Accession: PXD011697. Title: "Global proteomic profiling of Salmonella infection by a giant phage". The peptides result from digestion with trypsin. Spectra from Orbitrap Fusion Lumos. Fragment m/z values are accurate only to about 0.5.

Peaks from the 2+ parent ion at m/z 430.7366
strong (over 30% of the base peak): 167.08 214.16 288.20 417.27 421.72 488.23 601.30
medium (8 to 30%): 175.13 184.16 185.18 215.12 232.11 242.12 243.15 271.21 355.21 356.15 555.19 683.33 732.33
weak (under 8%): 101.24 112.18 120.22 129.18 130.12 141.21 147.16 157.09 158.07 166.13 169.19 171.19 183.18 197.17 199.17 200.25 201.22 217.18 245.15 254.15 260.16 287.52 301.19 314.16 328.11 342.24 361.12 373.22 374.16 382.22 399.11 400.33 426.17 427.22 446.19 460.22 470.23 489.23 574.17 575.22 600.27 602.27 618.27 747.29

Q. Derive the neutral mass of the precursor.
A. It is 859.459 Da, since (m/z − 1.00728) × 2 gives that value.

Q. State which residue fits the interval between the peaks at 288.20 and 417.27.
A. Gap of 129.07 observed, consistent with residue mass 129.04 for glutamate (E).

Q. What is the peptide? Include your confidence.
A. QMLAELR (confidence 99%)

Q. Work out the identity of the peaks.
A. 157.09 y1-H2O+; 158.07 y1-NH3+; 175.13 y1+; 232.11 a2+; 242.12 b2-H2O+; 260.16 b2+; 271.21 y2-NH3+; 288.20 y2+; 355.21 b3-H2O+; 356.15 b3-NH3+; 373.22 b3+; 417.27 y3+; 421.72 parent-H2O++; 426.17 b4-H2O+; 470.23 y4-H2O+; 488.23 y4+; 489.23 y4+ M+1; 555.19 b5-H2O+; 601.30 y5+; 602.27 y5+ M+1; 732.33 y6+

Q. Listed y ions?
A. y1, y2, y3, y4, y5 and y6.

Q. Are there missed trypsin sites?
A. The peptide contains none.

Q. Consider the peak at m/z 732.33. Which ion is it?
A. For m/z 732.33, the assignment is y6+: the last 6 residues (MLAELR), charge 1+.

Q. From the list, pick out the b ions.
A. b2 and b3.